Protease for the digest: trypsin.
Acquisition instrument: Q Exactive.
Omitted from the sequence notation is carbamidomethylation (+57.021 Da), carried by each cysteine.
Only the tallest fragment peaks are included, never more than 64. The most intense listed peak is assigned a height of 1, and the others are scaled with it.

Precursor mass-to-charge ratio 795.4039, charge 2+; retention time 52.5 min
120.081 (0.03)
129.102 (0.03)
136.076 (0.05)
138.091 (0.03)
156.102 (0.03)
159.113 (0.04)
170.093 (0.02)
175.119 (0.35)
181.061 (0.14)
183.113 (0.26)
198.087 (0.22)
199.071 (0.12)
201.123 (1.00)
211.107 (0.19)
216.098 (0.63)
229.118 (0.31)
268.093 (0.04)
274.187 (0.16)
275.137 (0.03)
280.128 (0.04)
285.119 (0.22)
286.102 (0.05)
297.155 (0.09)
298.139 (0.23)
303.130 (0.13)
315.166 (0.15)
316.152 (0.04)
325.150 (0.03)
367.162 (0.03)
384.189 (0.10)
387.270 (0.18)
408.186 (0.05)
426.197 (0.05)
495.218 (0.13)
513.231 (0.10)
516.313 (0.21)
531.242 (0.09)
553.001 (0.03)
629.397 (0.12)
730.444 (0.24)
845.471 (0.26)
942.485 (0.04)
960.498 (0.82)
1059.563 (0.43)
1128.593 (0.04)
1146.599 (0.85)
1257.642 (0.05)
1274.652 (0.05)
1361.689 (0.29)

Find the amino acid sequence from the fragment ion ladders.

The neutral mass calculated from the precursor m/z 795.4039 and charge 2+ is 1588.793 Da.

y ions, from the C-terminus, starting at water plus a proton (19.018):
y1 175.119: +156.101 = R
y2 274.187: +99.068 = V
y3 387.270: +113.083 = L/I
y4 516.313: +129.043 = E
y5 629.397: +113.084 = L/I
y6 730.444: +101.047 = T
y7 845.471: +115.027 = D
y8 960.498: +115.027 = D
y9 1059.563: +99.065 = V
y10 1146.599: +87.036 = S
y11 1274.652: +128.053 = Q
y12 1361.689: +87.037 = S
Difference between MH+ and the last y ion: 228.11 = a gap, perhaps D + L/I, or E + V, or M + P

b series (read from the N-terminus; start 1.007, a proton):
b2 229.118: +228.111 = a gap, perhaps D + L/I, or E + V, or M + P
b3 316.152: +87.034 = S
b5 531.242: +215.090 = a gap, perhaps N + T, or Q + S

These steps get as far as {228.111}SQSVDDTLELVR, leaving the gaps open. L is written for L/I.

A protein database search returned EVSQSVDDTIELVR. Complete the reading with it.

228.111 Da is EV, whose residues add up to 228.111.
The whole peptide comes to 1588.794 Da, against 1588.793 measured.

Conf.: very high, 99%
Identified fragments: 175.119 y1; 198.087 internal SQ-H2O; 201.123 a2; 211.107 b2-H2O; 216.098 internal SQ; 229.118 b2; 274.187 y2; 285.119 internal SQS-H2O; 297.155 internal VSQ-H2O; 298.139 b3-H2O; 303.130 internal SQS; 315.166 internal VSQ; 316.152 b3; 387.270 y3; 426.197 b4-H2O; 513.231 b5-H2O; 516.313 y4; 531.242 b5; 629.397 y5; 730.444 y6; 845.471 y7; 942.485 y8-H2O; 960.498 y8; 1059.563 y9; 1128.593 y10-H2O; 1146.599 y10; 1274.652 y11; 1361.689 y12